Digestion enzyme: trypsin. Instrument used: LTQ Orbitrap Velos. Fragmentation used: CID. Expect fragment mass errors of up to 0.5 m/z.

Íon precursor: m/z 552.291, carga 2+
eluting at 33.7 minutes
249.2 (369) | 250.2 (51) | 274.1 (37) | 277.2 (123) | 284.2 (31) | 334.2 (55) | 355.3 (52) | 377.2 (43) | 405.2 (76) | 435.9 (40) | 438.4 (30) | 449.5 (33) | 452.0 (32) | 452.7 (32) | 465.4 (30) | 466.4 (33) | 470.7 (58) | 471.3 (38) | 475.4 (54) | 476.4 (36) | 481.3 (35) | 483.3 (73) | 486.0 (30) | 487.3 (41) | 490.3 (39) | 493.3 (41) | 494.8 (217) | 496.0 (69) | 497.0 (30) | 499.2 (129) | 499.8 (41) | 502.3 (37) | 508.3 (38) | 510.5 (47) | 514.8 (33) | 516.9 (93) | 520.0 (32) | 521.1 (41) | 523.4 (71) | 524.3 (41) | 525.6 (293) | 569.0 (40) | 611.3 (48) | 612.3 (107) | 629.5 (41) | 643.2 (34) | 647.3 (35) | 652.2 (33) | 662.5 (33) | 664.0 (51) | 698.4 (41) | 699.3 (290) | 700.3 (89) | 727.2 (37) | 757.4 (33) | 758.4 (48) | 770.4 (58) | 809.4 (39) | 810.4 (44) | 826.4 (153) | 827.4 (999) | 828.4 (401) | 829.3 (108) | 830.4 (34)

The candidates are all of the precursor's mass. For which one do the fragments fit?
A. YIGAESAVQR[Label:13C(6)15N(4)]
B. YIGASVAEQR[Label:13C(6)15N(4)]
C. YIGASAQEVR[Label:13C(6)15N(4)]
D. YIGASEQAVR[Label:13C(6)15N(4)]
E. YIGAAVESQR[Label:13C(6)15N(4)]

D, namely YIGASEQAVR[Label:13C(6)15N(4)]. Ion matches (b and y): 8 for A, 9 for B, 9 for C, 11 for D and 8 for E.

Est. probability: 0.99
Fragment matches: 827.4 = y8, 828.4 = y8+i, 249.2 = a2, 699.3 = y6, 277.2 = b2, 612.3 = y5, 700.3 = y6+i, 405.2 = b4, 483.3 = y4, 770.4 = y7, 334.2 = b3, 355.3 = y3, 810.4 = y8-NH3, 377.2 = a4, 809.4 = y8-H2O, 284.2 = y2